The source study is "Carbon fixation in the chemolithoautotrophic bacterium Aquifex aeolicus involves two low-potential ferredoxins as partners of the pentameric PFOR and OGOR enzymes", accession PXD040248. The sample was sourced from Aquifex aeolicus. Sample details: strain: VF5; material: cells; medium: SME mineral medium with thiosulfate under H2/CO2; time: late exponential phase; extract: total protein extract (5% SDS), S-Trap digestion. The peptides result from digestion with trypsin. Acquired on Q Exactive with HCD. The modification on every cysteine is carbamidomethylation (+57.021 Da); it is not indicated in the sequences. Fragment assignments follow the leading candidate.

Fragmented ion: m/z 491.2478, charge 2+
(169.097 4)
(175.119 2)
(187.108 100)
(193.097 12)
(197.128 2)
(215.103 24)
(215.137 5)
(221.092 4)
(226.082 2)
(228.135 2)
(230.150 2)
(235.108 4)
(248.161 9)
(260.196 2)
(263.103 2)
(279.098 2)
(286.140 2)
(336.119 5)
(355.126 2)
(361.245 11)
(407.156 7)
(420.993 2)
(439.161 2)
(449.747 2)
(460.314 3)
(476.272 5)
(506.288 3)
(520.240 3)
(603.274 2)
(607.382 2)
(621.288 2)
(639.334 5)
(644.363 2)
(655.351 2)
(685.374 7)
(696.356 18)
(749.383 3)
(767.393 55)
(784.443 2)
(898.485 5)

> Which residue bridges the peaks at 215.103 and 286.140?
The gap is 71.037, which matches alanine (A), residue mass 71.037.

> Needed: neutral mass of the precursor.
980.481 Da, found by subtracting 1.00728 from the m/z and multiplying the difference by 2.

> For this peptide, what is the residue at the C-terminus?
Lysine (K).

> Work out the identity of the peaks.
{"y2 +TK": 248.161, "y3 +L": 361.245, "y4 +D": 476.272, "y5 +Y": 639.334, "y6 +G": 696.356, "y7 +A": 767.393, "b2 +DV": 215.103, "b3 +A": 286.140, "y2-H2O": 230.150, "y7-H2O": 749.383, "a2": 187.108, "int(GY-CO)": 193.097, "int(LT-H2O)": 197.128, "int(LT)": 215.137, "int(GY)": 221.092, "int(VAG)": 228.135, "int(YD)": 279.098, "int(GYD)": 336.119, "int(AGYD)": 407.156}

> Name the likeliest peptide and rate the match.
DVAGYDLTK (0.99)

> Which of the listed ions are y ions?
y2, y3, y4, y5, y6 and y7.